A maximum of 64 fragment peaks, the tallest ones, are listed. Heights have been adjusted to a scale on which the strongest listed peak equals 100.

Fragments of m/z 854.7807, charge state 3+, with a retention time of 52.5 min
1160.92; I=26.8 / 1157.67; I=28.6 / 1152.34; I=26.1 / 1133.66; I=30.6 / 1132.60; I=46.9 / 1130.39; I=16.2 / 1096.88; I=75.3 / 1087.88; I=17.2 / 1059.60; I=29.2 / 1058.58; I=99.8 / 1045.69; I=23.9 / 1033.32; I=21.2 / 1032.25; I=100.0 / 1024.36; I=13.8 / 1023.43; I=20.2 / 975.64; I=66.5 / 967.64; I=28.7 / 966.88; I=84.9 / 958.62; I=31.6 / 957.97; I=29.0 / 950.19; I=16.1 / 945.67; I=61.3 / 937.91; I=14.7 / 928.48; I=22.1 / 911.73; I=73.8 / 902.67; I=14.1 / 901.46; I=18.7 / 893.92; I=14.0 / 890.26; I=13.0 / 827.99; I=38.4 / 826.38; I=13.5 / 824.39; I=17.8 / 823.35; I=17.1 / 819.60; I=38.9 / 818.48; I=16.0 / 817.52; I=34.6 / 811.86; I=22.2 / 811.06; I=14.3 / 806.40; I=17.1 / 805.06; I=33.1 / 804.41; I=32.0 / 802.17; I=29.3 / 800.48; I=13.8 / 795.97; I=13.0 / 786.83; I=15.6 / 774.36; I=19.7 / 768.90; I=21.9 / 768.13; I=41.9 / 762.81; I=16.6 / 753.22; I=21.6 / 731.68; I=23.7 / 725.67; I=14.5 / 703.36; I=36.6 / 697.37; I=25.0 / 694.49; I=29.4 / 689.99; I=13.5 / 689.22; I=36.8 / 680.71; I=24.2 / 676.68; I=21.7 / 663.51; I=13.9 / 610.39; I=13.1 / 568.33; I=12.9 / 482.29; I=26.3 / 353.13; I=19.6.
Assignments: y16^2 = 1032.25, y8 = 1058.58, y17^2 = 1096.88, y14^2 = 911.73, y15^2 = 975.64, y7 = 945.67, y5 = 689.22, b11^2 = 703.36, y6 = 817.52, y12^2 = 804.41, y8 iso1 = 1059.60, y9 = 1157.67, y18^2 = 1160.92, b4-H2O = 482.29, y17^3 or y11-H2O^2 = 731.68, y7-NH3 or b15-H2O^2 = 928.48, y10^2 = 676.68, b12^2 = 753.22, y18^3 = 774.36, b7-H2O = 824.39, b18^2 = 1130.39, y6 iso1 = 818.48, b15^2 = 937.91, y6-NH3 or b13-H2O^2 = 800.48
Top hit: ELQELQTIKQH[Carbamidomethyl]VLQQQQEER
How sure: tentative
Competing matches: ELQELQTIK[Carbamidomethyl]QHVLQQQQEER (doubtful)
Protein: Protein bassoon (Bsn, O88737)
Position in protein: 2423-2442
Species: Mus musculus
Precursor neutral mass: 2561.320 Da

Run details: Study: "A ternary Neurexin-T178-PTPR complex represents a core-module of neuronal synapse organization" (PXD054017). Species in the dataset: Mus musculus and Rattus norvegicus. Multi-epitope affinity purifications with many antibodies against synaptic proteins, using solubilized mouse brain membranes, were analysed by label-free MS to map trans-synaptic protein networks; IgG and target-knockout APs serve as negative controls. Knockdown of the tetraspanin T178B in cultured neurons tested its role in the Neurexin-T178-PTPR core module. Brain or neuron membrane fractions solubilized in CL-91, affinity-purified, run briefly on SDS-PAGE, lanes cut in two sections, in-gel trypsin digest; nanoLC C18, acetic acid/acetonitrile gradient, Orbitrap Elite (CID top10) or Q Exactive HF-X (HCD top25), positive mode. Sample conditions: material: brain membrane fraction; treatment: affinity purification with anti-RTN4R; method: Orbitrap Elite, CID top10. Cleaved with trypsin. Fragments were measured at unit resolution, so match them within 0.5 m/z.